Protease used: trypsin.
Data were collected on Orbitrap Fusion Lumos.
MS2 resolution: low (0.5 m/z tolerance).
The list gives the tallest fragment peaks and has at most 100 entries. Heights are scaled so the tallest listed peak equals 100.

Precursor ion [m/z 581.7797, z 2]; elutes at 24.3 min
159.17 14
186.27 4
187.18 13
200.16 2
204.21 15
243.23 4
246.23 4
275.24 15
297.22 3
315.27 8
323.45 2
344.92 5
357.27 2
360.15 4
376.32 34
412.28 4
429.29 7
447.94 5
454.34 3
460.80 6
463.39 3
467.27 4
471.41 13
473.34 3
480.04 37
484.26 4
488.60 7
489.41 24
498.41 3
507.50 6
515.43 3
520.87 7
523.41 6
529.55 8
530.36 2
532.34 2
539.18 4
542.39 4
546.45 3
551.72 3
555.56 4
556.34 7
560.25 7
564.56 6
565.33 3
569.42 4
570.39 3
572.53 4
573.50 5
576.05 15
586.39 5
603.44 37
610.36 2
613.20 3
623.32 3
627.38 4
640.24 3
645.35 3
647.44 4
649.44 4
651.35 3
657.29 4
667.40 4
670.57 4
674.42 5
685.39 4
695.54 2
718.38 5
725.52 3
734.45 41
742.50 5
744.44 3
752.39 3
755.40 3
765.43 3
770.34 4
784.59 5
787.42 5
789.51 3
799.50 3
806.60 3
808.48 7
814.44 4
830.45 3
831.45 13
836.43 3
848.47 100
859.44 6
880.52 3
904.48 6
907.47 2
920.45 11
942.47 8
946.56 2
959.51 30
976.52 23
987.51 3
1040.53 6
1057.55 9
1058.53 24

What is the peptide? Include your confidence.
DAQNMNITAGK
Estimated probability: 99%

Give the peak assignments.
ion	m/z
a2	159.17
b2	187.18
y2	204.21
y3	275.24
b3-18	297.22
b3	315.27
y4	376.32
b4-17	412.28
b4	429.29
y5-18	471.41
y9-18^2+	480.04
y5	489.41
b5	560.25
y6-17	586.39
y6	603.44
b6-17	657.29
b6	674.42
y7	734.45
b7	787.42
y8-18	830.45
y8-17	831.45
y8	848.47
b9-17	942.47
b9	959.51
y9	976.52